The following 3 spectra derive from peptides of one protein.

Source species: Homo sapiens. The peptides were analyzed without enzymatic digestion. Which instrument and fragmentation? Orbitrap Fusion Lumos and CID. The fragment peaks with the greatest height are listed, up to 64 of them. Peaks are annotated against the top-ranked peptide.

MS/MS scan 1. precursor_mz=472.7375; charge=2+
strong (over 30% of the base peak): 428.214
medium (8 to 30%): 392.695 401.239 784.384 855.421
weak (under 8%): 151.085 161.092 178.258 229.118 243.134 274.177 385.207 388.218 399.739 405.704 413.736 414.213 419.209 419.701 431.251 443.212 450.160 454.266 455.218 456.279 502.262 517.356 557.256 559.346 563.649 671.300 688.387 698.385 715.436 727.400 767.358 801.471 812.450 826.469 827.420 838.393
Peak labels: 161.092 is y(2), 274.177 is y(3), 388.218 is y(4), 502.262 is y(5), 243.134 is b(2), 443.212 is b(4), 557.256 is b(5), 671.300 is b(6), 784.384 is b(7), 855.421 is b(8), 767.358 is b(7)-NH3, 838.393 is b(8)-NH3, 827.420 is a(8)
Matches: {"LEAENNLAA": 0.99}

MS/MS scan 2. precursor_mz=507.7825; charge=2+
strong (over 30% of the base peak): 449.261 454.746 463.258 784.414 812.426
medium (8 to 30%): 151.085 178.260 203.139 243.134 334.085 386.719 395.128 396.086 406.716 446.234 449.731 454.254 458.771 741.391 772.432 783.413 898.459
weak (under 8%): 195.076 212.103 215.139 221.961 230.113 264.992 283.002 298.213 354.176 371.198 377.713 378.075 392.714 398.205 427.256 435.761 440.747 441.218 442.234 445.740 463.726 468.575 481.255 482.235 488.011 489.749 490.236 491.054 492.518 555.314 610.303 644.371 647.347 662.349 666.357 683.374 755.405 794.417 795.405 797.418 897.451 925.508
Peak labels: 203.139 is y(2), 644.371 is y(6), 772.432 is y(7), 386.719 is y(7)^2+, 243.134 is b(2), 741.391 is b(6), 812.426 is b(7), 406.716 is b(7)^2+, 925.508 is b(8), 463.258 is b(8)^2+, 755.405 is y(7)-NH3, 442.234 is y(8)-H2O^2+, 794.417 is b(7)-H2O, 795.405 is b(7)-NH3, 398.205 is b(7)-NH3^2+, 454.254 is b(8)-H2O^2+, 454.746 is b(8)-NH3^2+, 215.139 is a(2)
Matches: {"LEQQNKALA": 0.98}

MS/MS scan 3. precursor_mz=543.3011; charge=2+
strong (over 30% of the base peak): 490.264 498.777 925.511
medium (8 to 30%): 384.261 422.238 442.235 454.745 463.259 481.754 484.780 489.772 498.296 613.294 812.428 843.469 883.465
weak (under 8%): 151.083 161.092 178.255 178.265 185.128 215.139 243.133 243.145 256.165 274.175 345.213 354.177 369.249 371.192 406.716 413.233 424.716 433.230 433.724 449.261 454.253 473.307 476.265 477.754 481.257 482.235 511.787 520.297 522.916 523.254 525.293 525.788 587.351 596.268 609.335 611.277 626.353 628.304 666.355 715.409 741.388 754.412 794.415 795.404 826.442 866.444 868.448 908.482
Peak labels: 161.092 is y(2), 274.175 is y(3), 345.213 is y(4), 473.307 is y(5), 587.351 is y(6), 715.409 is y(7), 843.469 is y(8), 422.238 is y(8)^2+, 243.133 is b(2), 371.192 is b(3), 613.294 is b(5), 741.388 is b(6), 812.428 is b(7), 406.716 is b(7)^2+, 925.511 is b(8), 463.259 is b(8)^2+, 498.777 is b(9)^2+, 256.165 is y(3)-H2O, 826.442 is y(8)-NH3, 477.754 is y(9)-H2O^2+, 596.268 is b(5)-NH3, 794.415 is b(7)-H2O, 795.404 is b(7)-NH3, 908.482 is b(8)-NH3, 454.253 is b(8)-H2O^2+, 454.745 is b(8)-NH3^2+, 489.772 is b(9)-H2O^2+, 490.264 is b(9)-NH3^2+, 215.139 is a(2), 185.128 is internal AL, 243.145 is internal NK, 384.261 is internal KALA
Matches: {"LEQQNKALAA": 0.99}

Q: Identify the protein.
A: Glial fibrillary acidic protein (GFAP, P14136).

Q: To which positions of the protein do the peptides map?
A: LEQQNKALA (90-98), LEQQNKALAA (90-99), LEAENNLAA (163-171).

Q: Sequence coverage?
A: In residues: 19 of 432, or 4%.